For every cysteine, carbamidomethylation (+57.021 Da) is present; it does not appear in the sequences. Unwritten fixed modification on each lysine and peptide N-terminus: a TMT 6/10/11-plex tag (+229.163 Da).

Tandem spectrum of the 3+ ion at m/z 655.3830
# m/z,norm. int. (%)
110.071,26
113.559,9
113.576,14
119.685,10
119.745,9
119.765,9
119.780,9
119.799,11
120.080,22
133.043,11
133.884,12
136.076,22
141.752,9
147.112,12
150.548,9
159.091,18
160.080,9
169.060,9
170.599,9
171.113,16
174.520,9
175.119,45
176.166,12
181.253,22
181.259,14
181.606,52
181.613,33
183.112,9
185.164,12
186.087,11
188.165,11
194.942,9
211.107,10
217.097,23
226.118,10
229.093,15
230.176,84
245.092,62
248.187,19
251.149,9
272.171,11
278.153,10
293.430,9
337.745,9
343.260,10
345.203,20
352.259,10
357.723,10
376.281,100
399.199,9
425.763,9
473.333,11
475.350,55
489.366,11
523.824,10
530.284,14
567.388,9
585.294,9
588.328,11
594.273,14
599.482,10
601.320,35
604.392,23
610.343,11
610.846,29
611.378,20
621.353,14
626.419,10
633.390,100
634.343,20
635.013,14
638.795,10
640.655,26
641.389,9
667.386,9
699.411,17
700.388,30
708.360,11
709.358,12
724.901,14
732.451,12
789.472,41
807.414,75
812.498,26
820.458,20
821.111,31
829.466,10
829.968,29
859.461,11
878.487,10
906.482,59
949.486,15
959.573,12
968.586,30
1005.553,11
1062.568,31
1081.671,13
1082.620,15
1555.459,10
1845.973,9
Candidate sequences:
#1 EYVGEVVGIGQEVK [near certain, 99%]
Modifications: only the fixed ones
Elemental formula: C83[13C]8H148N18[15N]2O27
Calculated mass: 1963.1032 Da
Share of listed intensity explained: 24%
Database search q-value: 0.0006
Organism: Escherichia coli
Specificity: one end was not made by the enzyme
Stretches of unproven order: E1-V3, G4-E5
Marked peaks: {"136.08": "immonium Y", "357.72": "y4-H2O^2", "376.28": "y1", "475.35": "y2", "604.39": "y3", "621.35": "b3", "732.45": "y4", "789.47": "y5", "807.41": "b5", "878.49": "a6", "906.48": "b6", "959.57": "y7", "1005.55": "b7", "1062.57": "b8"}

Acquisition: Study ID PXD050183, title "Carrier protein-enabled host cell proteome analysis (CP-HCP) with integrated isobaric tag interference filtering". The biological material was derived from Escherichia coli. Protease used: trypsin. The mass spectrometer used was Orbitrap Fusion, with HCD as the fragmentation method.